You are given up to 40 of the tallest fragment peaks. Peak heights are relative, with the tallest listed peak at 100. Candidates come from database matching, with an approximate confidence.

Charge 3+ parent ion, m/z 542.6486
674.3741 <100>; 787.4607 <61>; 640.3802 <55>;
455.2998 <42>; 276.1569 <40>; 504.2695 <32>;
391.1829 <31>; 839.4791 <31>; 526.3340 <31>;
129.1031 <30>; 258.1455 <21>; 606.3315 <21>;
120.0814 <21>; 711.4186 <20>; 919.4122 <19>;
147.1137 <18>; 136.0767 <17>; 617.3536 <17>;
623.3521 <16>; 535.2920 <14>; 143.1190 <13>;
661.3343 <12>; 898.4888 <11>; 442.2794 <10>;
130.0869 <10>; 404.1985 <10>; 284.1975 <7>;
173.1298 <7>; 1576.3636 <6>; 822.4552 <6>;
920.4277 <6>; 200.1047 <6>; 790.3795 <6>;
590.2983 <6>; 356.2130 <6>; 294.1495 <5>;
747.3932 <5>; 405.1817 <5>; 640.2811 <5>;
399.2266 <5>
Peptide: KAAALANAQLGLIDEK (strong)
Modified residues: none
Formula: C71H124N20O23
Calculated mass: 1624.9148 Da
Error: +5.6 ppm
Share of listed intensity explained: 76%
Cleavages seen: 11 of 15
From protein: Aspartate ammonia-lyase (aspA, Q9ZLI5)
Location: 52-67
Order taken from the database: K1-L5
Assigned peaks: 129.1031 is y1-H2O; 130.0869 is y1-NH3; 147.1137 is y1; 200.1047 is internal-AQ; 258.1455 is y2-H2O; 276.1569 is y2; 284.1975 is internal-LGL; 356.2130 is b8^2+; 391.1829 is y3; 399.2266 is internal-GLID; 455.2998 is b5; 504.2695 is y4; 526.3340 is b6; 617.3536 is y5; 623.3521 is b7-NH3; 640.3802 is b7; 674.3741 is y6; 711.4186 is b8; 787.4607 is y7; 822.4552 is b9-NH3; 839.4791 is b9; 898.4888 is y8-NH3
Further peaks fit a co-eluting peptide: KAENFAEEVALQM(ox)K (3+, m/z 541.94): 294.1495 is y2; 535.2920 is y4; 590.2983 is b5; 606.3315 is y5; 661.3343 is b6; 790.3795 is b7

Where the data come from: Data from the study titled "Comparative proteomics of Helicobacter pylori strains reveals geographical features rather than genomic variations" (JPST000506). The peptides result from digestion with trypsin.